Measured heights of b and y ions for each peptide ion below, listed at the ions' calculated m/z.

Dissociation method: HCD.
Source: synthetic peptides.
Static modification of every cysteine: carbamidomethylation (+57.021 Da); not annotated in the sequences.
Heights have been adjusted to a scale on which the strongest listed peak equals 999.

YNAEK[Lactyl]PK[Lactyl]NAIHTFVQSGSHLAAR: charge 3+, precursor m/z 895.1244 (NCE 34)
175.119, 150 <y1>
246.156, 48 <y2>
278.114, 450 <b2>
317.193, 61 <y3>
349.151, 202 <b3>
399.714, 18 <y8^2>
430.277, 49 <y4>
478.193, 97 <b4>
567.336, 42 <y5>
654.368, 25 <y6>
678.309, 49 <b5>
705.854, 62 <b11^2>
705.865, 62 <y13^2>
711.390, 75 <y7>
797.926, 38 <y15^2>
798.422, 240 <y8>
854.948, 74 <y16^2>
926.480, 269 <y9>
955.006, 45 <y17^2>
1003.532, 999 <y18^2>
1025.549, 194 <y10>
1103.590, 188 <y19^2>
1168.111, 50 <y20^2>
1172.617, 250 <y11>
1203.630, 81 <y21^2>
1273.642, 267 <b10>
1273.665, 267 <y12>
1410.701, 403 <b11>
1410.724, 403 <y13>
1523.808, 78 <y14>
1594.845, 34 <y15>
1708.888, 61 <y16>

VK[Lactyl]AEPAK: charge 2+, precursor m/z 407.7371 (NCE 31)
147.113, 518 <y1>
218.150, 90 <y2>
258.145, 58 <y5^2>
299.166, 34 <b5^2>
300.192, 362 <b2>
315.203, 953 <y3>
358.203, 272 <y6^2>
371.229, 135 <b3>
444.245, 50 <y4>
500.271, 175 <b4>
515.282, 999 <y5>
597.324, 5 <b5>
668.361, 66 <b6>
715.398, 731 <y6>

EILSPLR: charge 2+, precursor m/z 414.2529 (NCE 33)
175.119, 461 <y1>
243.134, 21 <b2>
288.203, 999 <y2>
293.190, 26 <y5^2>
349.732, 26 <y6^2>
385.256, 572 <y3>
443.250, 9 <b4>
585.372, 675 <y5>
698.456, 187 <y6>

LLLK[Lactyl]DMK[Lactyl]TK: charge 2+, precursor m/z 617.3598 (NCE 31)
147.113, 216 <y1>
227.175, 999 <b2>
248.160, 113 <y2>
340.259, 49 <b3>
447.734, 105 <y6^2>
448.277, 123 <y3>
504.276, 323 <y7^2>
540.376, 5 <b4>
560.818, 45 <y8^2>
579.317, 238 <y4>
655.403, 2 <b5>
694.344, 673 <y5>
786.443, 2 <b6>
894.460, 727 <y6>
986.559, 3 <b7>
1007.544, 844 <y7>
1120.628, 82 <y8>

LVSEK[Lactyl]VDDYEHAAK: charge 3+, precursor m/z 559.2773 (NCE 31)
145.097, 8 <y3^2>
147.113, 405 <y1>
213.160, 642 <b2>
213.627, 18 <y4^2>
218.150, 216 <y2>
289.187, 252 <y3>
300.192, 216 <b3>
359.680, 94 <y6^2>
417.193, 999 <y7^2>
422.227, 31 <b7^2>
426.246, 304 <y4>
474.707, 65 <y8^2>
524.241, 83 <y9^2>
555.289, 124 <y5>
624.299, 456 <y10^2>
629.350, 35 <b5>
688.820, 66 <y11^2>
718.352, 240 <y6>
729.841, 3 <b12^2>
732.336, 381 <y12^2>
781.870, 70 <y13^2>
833.379, 196 <y7>
948.406, 967 <y8>
958.473, 18 <b8>
1047.474, 605 <y9>
1247.590, 138 <y10>
1250.579, 6 <b10>

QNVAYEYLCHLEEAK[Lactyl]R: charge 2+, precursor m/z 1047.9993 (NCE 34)
175.119, 564 <y1>
243.109, 999 <b2>
342.177, 698 <b3>
375.235, 132 <y2>
413.214, 194 <b4>
446.272, 467 <y3>
575.315, 356 <y4>
576.278, 58 <b5>
704.357, 463 <y5>
817.441, 554 <y6>
954.500, 676 <y7>

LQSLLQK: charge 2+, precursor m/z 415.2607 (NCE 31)
147.113, 268 <y1>
242.150, 458 <b2>
275.171, 170 <y2>
329.182, 97 <b3>
358.719, 22 <y6^2>
388.255, 246 <y3>
442.266, 52 <b4>
501.340, 85 <y4>
555.350, 23 <b5>
588.372, 999 <y5>
716.430, 336 <y6>

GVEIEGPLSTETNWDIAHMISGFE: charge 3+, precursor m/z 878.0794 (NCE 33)
148.060, 999 <y1>
157.097, 805 <b2>
286.140, 957 <b3>
295.129, 511 <y2>
352.150, 89 <y3>
399.224, 191 <b4>
439.182, 171 <y4>
528.266, 110 <b5>
585.288, 114 <b6>
682.341, 92 <b7>
795.425, 67 <b8>
820.366, 120 <y7>
891.403, 99 <y8>
1004.487, 55 <y9>
1097.528, 36 <b20^2>
1119.514, 87 <y10>
1305.593, 69 <y11>

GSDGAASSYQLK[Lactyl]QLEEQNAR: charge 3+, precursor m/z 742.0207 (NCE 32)
145.061, 105 <b2>
175.119, 418 <y1>
246.156, 100 <y2>
260.088, 83 <b3>
309.154, 37 <y5^2>
317.109, 86 <b4>
360.199, 228 <y3>
388.146, 201 <b5>
430.217, 111 <y7^2>
459.183, 107 <b6>
488.258, 332 <y4>
494.246, 38 <y8^2>
546.215, 57 <b7>
594.304, 40 <y9^2>
617.300, 527 <y5>
619.288, 67 <b12^2>
633.247, 63 <b8>
650.846, 77 <y10^2>
714.876, 27 <y11^2>
739.860, 10 <b14^2>
746.343, 999 <y6>
796.407, 12 <y12^2>
859.427, 916 <y7>
868.902, 17 <b16^2>
924.369, 39 <b10>
987.485, 869 <y8>
1037.453, 123 <b11>
1040.501, 6 <y18^2>
1187.601, 365 <y9>
1237.570, 31 <b12>
1300.686, 102 <y10>
1365.628, 52 <b13>
1428.744, 34 <y11>
1478.712, 12 <b14>

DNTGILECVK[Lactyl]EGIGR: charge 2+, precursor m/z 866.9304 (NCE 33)
175.119, 823 <y1>
230.077, 667 <b2>
232.140, 752 <y2>
331.125, 161 <b3>
345.224, 231 <y3>
388.146, 800 <b4>
402.246, 941 <y4>
501.230, 402 <b5>
531.289, 610 <y5>
731.405, 999 <y6>
830.473, 604 <y7>
1402.736, 364 <y12>

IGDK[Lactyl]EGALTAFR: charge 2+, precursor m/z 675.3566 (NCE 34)
171.113, 67 <b2>
175.119, 164 <y1>
286.140, 64 <b3>
322.187, 104 <y2>
393.224, 118 <y3>
486.256, 54 <b4>
494.272, 260 <y4>
532.790, 24 <y9^2>
607.356, 265 <y5>
615.298, 31 <b5>
678.393, 146 <y6>
735.415, 999 <y7>
743.357, 25 <b7>
864.457, 783 <y8>
1064.573, 179 <y9>
1179.600, 82 <y10>
1236.622, 363 <y11>

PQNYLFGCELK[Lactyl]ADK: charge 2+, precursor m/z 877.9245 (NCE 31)
147.113, 428 <y1>
226.119, 999 <b2>
262.140, 449 <y2>
333.177, 249 <y3>
340.162, 987 <b3>
496.740, 15 <y8^2>
503.225, 468 <b4>
533.293, 291 <y4>
616.309, 96 <b5>
646.377, 293 <y5>
763.377, 101 <b6>
775.420, 101 <y6>
804.872, 20 <b13^2>
820.399, 293 <b7>
992.472, 280 <y8>
1422.672, 41 <b11>